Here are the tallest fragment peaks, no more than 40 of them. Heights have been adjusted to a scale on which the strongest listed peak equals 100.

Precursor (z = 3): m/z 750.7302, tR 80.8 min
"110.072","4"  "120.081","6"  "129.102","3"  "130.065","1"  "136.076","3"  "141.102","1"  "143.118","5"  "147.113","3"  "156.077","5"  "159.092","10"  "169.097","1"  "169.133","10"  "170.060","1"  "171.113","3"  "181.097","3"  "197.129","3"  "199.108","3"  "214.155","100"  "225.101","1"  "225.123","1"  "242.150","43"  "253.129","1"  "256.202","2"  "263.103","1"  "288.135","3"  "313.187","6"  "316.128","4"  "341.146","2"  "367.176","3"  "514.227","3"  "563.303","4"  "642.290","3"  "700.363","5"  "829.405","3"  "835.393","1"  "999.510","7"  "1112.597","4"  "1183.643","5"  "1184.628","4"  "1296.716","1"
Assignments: 110.07 immonium H | 129.10 y1-H2O | 141.10 internal-AP-CO | 143.12 internal-LG-CO | 147.11 y1 | 159.09 immonium W | 169.10 internal-AP | 171.11 internal-LG | 181.10 internal-PT-H2O | 199.11 internal-PT | 214.16 a2 | 242.15 b2 | 288.14 internal-TW | 313.19 b3 | 316.13 internal-WE | 514.23 internal-PTWE | 563.30 y5 | 642.29 internal-PTWEQ | 700.36 y6 | 829.41 y7 | 999.51 y9 | 1112.60 y10 | 1296.72 y12
Sequences that fit: {"[Carbamidomethyl]-ALAPTWEQLALGLEHSETVK": 0.70}
Observed mass: 2249.169 Da

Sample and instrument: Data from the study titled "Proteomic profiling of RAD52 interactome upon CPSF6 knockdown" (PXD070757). The sample comes from Homo sapiens. Recorded for this sample: strain: HEK293T; material: cells; treatment: RAD52-FLAG bait; extract: anti-FLAG immunoprecipitation. Enzyme: trypsin. The measurements used Q Exactive as the mass spectrometer and HCD for fragmentation.